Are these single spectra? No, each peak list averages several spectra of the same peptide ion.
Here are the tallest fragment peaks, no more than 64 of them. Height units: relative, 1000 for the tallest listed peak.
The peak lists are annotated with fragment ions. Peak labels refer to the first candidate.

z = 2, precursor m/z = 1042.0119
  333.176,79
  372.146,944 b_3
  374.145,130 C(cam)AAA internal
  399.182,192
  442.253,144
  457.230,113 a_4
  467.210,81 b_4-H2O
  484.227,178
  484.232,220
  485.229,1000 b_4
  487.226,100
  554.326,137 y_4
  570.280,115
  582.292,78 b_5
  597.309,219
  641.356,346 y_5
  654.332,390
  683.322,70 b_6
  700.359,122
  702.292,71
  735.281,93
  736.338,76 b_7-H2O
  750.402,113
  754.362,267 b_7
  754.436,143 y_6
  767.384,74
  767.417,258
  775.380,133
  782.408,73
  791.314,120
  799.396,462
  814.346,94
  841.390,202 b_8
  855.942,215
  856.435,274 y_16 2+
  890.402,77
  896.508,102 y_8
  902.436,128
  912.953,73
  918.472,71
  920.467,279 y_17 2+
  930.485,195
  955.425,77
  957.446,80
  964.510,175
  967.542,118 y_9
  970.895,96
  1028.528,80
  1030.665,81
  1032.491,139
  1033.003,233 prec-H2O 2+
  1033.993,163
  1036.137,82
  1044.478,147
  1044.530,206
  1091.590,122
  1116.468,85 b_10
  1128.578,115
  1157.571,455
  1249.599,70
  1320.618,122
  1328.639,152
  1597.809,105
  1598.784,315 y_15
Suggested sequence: NEQLPTASN(deam)C(cam)AAAISLFFK - confident
Molecular formula: C92H143N23O30S
Share of listed intensity explained: 44%
Cleavages seen: 12 of 18

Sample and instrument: Species of origin: Zea mays. The technique used to fragment the peptides was CID.